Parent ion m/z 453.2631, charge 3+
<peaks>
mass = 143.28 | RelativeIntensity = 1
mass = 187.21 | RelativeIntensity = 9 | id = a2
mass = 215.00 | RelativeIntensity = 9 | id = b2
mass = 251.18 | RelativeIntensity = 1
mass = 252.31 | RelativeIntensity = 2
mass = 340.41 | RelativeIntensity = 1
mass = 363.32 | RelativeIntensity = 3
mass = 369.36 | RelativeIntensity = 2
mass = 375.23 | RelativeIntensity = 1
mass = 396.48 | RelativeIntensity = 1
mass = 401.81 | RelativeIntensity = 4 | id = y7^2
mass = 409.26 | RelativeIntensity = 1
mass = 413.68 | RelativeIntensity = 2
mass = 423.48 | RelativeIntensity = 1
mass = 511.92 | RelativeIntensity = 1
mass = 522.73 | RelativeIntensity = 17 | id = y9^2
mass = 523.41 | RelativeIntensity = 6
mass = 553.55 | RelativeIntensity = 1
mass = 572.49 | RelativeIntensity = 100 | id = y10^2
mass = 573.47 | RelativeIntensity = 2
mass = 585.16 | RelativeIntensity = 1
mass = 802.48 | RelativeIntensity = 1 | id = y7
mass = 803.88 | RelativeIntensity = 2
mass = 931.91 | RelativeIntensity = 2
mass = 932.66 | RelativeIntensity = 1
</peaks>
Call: TLVLEGLEKAER
Probability correct: 0.99
Modifications: none; Calculated mass: 1356.7613 Da; Share of listed intensity explained: 81%; Cleavages seen: 3 of 11; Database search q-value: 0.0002; Measured neutral mass: 1356.767 Da

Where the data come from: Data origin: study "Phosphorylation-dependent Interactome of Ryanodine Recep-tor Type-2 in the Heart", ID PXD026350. This sample is of Mus musculus origin. Experimental condition: material: heart ventricle lysate. Cleaved with trypsin. Fragmentation by CID; spectra measured on LTQ Orbitrap Discovery. Low-resolution MS/MS; allow 0.5 m/z on fragment masses.